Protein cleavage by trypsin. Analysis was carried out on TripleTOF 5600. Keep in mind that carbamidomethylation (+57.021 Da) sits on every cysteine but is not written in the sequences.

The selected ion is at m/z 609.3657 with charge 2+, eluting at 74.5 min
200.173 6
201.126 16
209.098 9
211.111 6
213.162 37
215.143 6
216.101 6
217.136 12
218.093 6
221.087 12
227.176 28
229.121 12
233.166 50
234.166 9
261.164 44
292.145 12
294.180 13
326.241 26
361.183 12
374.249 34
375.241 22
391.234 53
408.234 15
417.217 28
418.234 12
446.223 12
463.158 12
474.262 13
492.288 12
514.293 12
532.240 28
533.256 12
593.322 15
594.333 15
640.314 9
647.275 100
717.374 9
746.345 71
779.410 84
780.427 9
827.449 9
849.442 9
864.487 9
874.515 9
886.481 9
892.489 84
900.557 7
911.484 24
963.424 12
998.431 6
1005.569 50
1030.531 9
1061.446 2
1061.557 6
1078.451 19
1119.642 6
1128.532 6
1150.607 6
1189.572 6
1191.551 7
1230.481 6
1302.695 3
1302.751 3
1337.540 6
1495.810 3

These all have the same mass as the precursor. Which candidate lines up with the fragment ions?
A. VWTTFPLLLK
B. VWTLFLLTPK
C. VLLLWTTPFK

Chosen: C (VLLLWTTPFK). Matched b and y fragment ions: 0 for A, 0 for B and 9 for C.

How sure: near certain, 99%
Explained peaks: 294.180: y2, 391.234: y3, 492.288: y4, 593.322: y5, 779.410: y6, 892.489: y7, 1005.569: y8, 213.162: b2, 326.241: b3, 474.262: y4-18